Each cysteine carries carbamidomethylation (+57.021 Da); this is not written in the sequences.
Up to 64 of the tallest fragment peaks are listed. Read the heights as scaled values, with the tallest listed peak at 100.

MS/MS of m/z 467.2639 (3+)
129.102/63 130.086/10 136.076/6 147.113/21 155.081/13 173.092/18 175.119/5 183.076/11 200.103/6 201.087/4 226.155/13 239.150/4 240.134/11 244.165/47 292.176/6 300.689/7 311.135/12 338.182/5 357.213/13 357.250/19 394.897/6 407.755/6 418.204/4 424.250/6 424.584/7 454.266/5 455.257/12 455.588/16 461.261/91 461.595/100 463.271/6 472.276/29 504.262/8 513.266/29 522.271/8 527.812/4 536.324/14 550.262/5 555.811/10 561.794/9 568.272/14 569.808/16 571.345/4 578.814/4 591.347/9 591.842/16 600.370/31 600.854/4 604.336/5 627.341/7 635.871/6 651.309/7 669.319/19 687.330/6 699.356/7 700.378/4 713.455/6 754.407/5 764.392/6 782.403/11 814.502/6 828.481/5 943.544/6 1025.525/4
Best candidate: EAQKETIKDLPK - 0.99
Modifications: none
Calculated mass: 1398.7718 Da
Cleavages seen: 11 of 11
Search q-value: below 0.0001
Protein: TBC1 domain family member 9B (TBC1D9B, Q66K14)
Position in protein: 1010-1021
Neutral mass: 1398.770 Da
Residues whose order the peaks leave open: none
Fragment annotation: prec-H2O+++ M+1 461.595, prec-H2O+++ 461.261, y1-H2O 129.102, y2 244.165, y5 600.370, b9-H2O++ 513.266, y4 472.276, y1 147.113, y3 357.250, b6-H2O 669.319, a2 173.092, y10-NH3++ 591.842, b10-H2O++ 569.808, y9++ 536.324, b5-H2O 568.272, y2-H2O 226.155, IKD internal 357.213, b3-H2O 311.135, b7-H2O 782.403, b2-H2O 183.076, y1-NH3 130.086, y10-H2O++ 591.347, b9++ 522.271, y5++ 300.689, y11+++ M+1 424.584, b11++ 627.341, y7++ 407.755, y5-NH3++ 292.176, y11+++ 424.250, y8-H2O++ 463.271, y7 814.502, y11++ 635.871, y8 943.544, b6 687.330, y6 713.455, AQ internal 200.103, y4-H2O 454.266, b10++ 578.814, b9-H2O 1025.525, b2 201.087, y9-NH3++ 527.812

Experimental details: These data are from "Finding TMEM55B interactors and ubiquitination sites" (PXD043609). Species: Homo sapiens. The study asks how the lysosomal protein TMEM55B coordinates cellular responses to oxidative stress. GFP-tagged TMEM55B (wild type or the PPXY-motif mutant P66A) was immunoprecipitated from U2OS cells treated with or without sodium arsenite, and the interactors and ubiquitination sites of TMEM55B were identified by mass spectrometry. Conditions of this sample: strain: U2OS; material: cells; genotype: overexpression of TMEM55B-GFP; extract: GFP immunoprecipitation, gel bands. Protease: trypsin. Measured on Orbitrap Fusion Lumos (HCD).